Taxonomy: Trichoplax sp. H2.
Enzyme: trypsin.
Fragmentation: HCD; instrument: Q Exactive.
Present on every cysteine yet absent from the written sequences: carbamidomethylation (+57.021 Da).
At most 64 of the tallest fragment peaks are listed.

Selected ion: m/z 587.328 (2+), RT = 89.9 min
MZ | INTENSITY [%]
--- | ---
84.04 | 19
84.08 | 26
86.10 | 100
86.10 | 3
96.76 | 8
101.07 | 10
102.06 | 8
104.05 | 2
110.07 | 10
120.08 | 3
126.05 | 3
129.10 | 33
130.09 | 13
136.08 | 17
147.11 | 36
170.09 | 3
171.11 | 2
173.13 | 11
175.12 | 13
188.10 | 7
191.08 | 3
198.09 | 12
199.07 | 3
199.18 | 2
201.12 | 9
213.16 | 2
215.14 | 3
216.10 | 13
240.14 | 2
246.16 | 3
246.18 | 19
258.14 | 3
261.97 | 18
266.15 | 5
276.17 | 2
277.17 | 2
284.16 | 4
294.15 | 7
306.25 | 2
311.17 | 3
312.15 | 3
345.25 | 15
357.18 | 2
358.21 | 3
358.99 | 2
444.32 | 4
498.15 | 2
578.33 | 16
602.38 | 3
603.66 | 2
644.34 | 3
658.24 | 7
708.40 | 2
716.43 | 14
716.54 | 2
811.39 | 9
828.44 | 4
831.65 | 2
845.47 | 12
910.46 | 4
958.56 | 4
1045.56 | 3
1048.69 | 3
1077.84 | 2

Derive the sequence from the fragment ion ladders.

Precursor: m/z 587.328; charge: 2+; neutral mass: 1172.641 Da.

y series, read from the C-terminus, beginning at water plus a proton (19.018):
y1 147.11: +128.09 = K
y2 246.18: +99.07 = V
y3 345.25: +99.07 = V
y4 444.32: +99.07 = V
y6 602.38: +158.06 = perhaps A + S, or G + T (order unknown)
y7 716.43: +114.05 = N
y8 845.47: +129.04 = E
y9 958.56: +113.09 = L/I
The whole peptide (MH+) lies 215.09 above the last y ion, matching perhaps N + T, or Q + S (order unknown)

Reading, N- to C-terminus: [215.09 Da]LEN[158.06 Da]VVVK (unresolved stretches are given as masses). Leu and Ile weigh the same, so both are written L.

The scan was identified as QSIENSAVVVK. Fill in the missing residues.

QS weighs 215.091, for the gap of 215.09.
SA weighs 158.069, for the gap of 158.06.
Its calculated mass is 1172.640 Da, and the precursor gives 1172.641.

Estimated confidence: almost certain
Ions assigned:
84.04,immonium E-18
84.08,immonium K-17
86.10,immonium L/I
101.07,a1
102.06,immonium E
129.10,y1-18
130.09,y1-17
147.11,y1
171.11,internal AV
173.13,internal SI-28
188.10,a2
198.09,b2-18
199.07,b2-17
201.12,internal SI
216.10,b2
240.14,internal SAV-18
246.18,y2
258.14,internal SAV
311.17,b3-18
312.15,b3-17
345.25,y3
357.18,internal IEN
444.32,y4
578.33,prec-18^2+
602.38,y6
716.43,y7
811.39,b8-18
828.44,y8-17
845.47,y8
910.46,b9-18
958.56,y9